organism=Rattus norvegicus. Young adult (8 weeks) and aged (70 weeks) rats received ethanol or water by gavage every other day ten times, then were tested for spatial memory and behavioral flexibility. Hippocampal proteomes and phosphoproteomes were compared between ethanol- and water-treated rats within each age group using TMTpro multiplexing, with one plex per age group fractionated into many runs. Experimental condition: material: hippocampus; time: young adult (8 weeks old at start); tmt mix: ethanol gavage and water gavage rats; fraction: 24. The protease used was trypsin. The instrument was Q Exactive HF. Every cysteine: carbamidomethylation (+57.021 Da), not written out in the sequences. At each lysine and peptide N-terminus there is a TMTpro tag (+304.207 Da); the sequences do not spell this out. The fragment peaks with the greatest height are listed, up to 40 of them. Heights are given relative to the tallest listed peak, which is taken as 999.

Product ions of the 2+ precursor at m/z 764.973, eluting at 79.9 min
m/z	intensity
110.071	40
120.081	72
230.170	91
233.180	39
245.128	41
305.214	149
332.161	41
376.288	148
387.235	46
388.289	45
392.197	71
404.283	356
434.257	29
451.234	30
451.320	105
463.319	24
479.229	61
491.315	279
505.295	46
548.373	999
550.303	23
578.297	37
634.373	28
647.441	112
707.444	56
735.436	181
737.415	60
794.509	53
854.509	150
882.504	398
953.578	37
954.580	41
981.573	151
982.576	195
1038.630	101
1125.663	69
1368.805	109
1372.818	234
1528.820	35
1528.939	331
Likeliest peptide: VSPFFVPK
Confidence: confident, 99%
Molecular formula: C63[13C]14H119N11[15N]4O16 | Calculated monoisotopic mass: 1527.9310 Da | Share of listed intensity explained: 79% | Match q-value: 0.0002 | Residues the ladder does not order: P3-F4
Peak labels: 120.081 -> imm(F); 245.128 -> internal-PF; 305.214 -> intact tag; 332.161 -> internal-SPF; 376.288 -> a1; 392.197 -> internal-PFF; 404.283 -> b1; 451.320 -> y1; 463.319 -> a2; 479.229 -> internal-SPFF; 491.315 -> b2; 548.373 -> y2; 647.441 -> y3; 707.444 -> a4; 735.436 -> b4; 794.509 -> y4; 854.509 -> a5; 882.504 -> b5; 953.578 -> a6; 954.580 -> a6 13C; 981.573 -> b6; 1038.630 -> y6; 1125.663 -> y7; 1528.939 -> precursor